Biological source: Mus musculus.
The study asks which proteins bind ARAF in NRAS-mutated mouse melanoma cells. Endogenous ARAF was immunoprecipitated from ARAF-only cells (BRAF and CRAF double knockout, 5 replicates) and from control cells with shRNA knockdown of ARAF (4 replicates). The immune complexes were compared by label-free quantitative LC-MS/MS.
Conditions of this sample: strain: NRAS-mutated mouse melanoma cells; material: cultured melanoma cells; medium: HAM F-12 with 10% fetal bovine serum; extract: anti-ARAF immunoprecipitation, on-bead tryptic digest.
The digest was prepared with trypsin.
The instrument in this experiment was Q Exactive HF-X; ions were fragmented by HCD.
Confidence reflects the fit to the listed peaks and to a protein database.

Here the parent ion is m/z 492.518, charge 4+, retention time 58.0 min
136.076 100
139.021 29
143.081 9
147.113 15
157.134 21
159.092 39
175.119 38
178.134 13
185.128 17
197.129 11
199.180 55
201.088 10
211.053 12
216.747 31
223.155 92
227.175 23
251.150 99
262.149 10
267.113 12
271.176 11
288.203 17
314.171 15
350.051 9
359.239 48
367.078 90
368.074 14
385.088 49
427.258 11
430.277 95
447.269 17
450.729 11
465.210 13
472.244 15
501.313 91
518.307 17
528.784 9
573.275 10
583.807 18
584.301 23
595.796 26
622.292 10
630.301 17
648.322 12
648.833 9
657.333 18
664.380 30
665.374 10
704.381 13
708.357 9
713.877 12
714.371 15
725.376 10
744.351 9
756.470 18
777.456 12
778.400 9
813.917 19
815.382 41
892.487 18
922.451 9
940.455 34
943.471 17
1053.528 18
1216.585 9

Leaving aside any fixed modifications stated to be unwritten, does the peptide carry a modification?
The answer is no.

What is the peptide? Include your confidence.
HIPVAWENKDIYAAAIR
Estimated probability: 0.99

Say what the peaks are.
136.076 is immonium Y, 143.081 is int. AA, 157.134 is int. AI-CO, 159.092 is immonium W, 175.119 is y1, 185.128 is int. AI, 197.129 is int. PV, 223.155 is a2, 251.150 is b2, 271.176 is y2-NH3, 288.203 is y2, 359.239 is y3, 430.277 is y4, 447.269 is b4, 501.313 is y5, 518.307 is b5, 595.796 is b10 2+, 664.380 is y6, 704.381 is b6, 725.376 is y12 2+, 777.456 is y7, 892.487 is y8

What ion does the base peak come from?
m/z 136.076 is labelled immonium Y, which refers to the immonium ion of tyrosine.

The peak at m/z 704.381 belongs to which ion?
What appears at m/z 704.381 is b6, namely the first 6 residues (HIPVAW), charge 1+.

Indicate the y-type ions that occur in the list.
y1, y2, y3, y4, y5, y6, y7, y8 and y12.